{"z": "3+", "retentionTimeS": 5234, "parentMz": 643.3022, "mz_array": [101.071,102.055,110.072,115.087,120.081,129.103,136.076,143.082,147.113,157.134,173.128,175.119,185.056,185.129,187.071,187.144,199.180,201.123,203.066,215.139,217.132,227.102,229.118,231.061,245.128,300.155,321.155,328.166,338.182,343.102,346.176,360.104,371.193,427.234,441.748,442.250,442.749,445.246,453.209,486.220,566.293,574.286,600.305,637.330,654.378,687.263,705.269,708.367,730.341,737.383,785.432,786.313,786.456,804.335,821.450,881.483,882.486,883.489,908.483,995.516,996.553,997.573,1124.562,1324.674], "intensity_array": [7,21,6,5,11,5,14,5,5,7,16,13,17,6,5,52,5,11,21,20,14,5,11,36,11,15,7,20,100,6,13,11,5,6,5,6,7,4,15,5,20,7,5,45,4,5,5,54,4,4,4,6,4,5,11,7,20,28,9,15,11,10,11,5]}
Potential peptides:
- DDEPFTVESSLAALDYR - 99%
Elemental formula: C84H126N20O32 | Theoretical neutral mass: 1926.8847 Da | Mass error: +0.0 ppm | Intensity explained: 67% | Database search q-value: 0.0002 | Order not fixed by the main ion series: P4-F5
Annotation: imm. E (102.055), internal AA-CO (115.087), imm. F (120.081), imm. Y (136.076), internal AA (143.082), internal LA-CO (157.134), internal TV-CO (173.128), y1 (175.119), internal LA (185.129), internal TV (201.123), a2 (203.066), internal PF-CO (217.132), internal EP (227.102), internal VE (229.118), b2 (231.061), internal PF (245.128), internal ALD (300.155), y2-NH3 (321.155), y2 (338.182), y6-NH3 2+ (346.176), b3 (360.104), internal AALD (371.193), internal PFTV (445.246), y3 (453.209), y4 (566.293), internal PFTVE (574.286), y5 (637.330), b6-H2O (687.263), b6 (705.269), y6 (708.367), b7 (804.335), y7 (821.450), y8 (908.483), y9 (995.516), y10 (1124.562), y12 (1324.674)

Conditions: The sample comes from Drosophila melanogaster. The peptides result from digestion with trypsin. Fragmentation by HCD; spectra measured on Q Exactive.